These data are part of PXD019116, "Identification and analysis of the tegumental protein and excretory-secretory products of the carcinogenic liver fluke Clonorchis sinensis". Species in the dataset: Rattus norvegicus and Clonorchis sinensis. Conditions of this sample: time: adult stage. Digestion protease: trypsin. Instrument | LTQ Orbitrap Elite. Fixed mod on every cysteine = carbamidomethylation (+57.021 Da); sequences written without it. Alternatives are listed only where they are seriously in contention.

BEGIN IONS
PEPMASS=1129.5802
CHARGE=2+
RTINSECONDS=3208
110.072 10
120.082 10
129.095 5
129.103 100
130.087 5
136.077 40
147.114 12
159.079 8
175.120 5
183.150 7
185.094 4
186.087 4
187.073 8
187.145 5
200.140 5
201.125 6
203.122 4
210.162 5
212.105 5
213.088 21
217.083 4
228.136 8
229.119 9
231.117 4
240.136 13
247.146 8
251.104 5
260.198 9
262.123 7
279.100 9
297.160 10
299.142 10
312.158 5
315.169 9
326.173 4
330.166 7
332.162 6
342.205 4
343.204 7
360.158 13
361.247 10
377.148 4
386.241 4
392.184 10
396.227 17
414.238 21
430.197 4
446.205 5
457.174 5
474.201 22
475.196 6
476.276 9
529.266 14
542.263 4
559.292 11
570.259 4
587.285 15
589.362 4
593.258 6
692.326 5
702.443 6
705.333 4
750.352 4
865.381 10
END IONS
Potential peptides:
1. GEKVDYPDFNLYDLLDTLK	firm
Elemental formula: C104H156N22O34 | Monoisotopic mass: 2257.1154 Da | Share of listed intensity explained: 62% | Backbone bonds with an ion: 11 of 18 | Termini: one end was not made by the enzyme
Assignments: immonium F (120.08); y1-H2O (129.10); y1-NH3 (130.09); immonium Y (136.08); y1 (147.11); a2 (159.08); b2 (187.07); y2 (260.20); b3-H2O (297.16); int(LDT-H2O) (312.16); b3 (315.17); int(LDT) (330.17); int(DLL) (342.21); int(PDF) (360.16); y3 (361.25); int(DFN) (377.15); a4 (386.24); int(LYD) (392.18); b4-H2O (396.23); b4 (414.24); int(PDFN) (474.20); y4 (476.28); b5 (529.27); int(PDFNL) (587.29); y5 (589.36); b6 (692.33); y6 (702.44); int(PDFNLY) (750.35)